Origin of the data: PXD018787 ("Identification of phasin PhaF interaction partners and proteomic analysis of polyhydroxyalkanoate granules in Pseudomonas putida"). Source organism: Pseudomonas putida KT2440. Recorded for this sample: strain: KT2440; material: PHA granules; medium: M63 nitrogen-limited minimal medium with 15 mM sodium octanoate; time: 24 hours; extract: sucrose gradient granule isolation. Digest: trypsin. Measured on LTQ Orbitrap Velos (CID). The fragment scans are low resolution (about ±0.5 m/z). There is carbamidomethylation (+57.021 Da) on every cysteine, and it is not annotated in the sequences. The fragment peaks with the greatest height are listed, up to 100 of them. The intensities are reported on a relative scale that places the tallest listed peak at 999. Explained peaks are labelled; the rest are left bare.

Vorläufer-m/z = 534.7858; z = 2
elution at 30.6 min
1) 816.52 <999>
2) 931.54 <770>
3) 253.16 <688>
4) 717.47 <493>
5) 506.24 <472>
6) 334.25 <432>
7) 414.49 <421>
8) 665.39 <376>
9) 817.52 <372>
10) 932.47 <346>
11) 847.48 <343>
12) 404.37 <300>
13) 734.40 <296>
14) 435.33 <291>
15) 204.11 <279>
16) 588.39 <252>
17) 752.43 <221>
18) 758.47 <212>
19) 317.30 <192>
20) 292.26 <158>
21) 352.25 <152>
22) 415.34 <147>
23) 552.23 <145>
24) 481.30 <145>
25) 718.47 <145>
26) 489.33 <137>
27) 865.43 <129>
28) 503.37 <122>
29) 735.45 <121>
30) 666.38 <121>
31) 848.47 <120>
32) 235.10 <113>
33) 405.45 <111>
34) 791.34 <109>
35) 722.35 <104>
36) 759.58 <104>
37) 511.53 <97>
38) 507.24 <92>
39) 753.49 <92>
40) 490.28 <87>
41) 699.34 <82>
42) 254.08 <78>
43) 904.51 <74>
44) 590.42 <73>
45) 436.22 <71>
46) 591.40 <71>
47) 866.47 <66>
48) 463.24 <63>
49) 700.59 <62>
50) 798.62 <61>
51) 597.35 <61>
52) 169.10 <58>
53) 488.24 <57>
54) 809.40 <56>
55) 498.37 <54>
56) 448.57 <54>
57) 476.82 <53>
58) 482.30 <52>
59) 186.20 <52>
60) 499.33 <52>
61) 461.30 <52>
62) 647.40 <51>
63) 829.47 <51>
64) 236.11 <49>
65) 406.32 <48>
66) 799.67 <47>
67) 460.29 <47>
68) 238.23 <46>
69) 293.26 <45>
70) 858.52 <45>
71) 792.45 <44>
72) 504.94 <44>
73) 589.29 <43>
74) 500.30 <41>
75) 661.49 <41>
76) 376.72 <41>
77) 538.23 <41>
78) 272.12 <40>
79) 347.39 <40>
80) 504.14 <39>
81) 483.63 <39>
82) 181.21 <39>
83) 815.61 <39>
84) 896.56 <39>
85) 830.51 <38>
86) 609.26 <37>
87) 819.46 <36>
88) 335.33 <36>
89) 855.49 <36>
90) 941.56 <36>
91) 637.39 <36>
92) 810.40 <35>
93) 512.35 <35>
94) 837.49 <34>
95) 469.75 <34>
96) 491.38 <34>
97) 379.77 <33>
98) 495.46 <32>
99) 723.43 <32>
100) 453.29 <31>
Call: no reliable match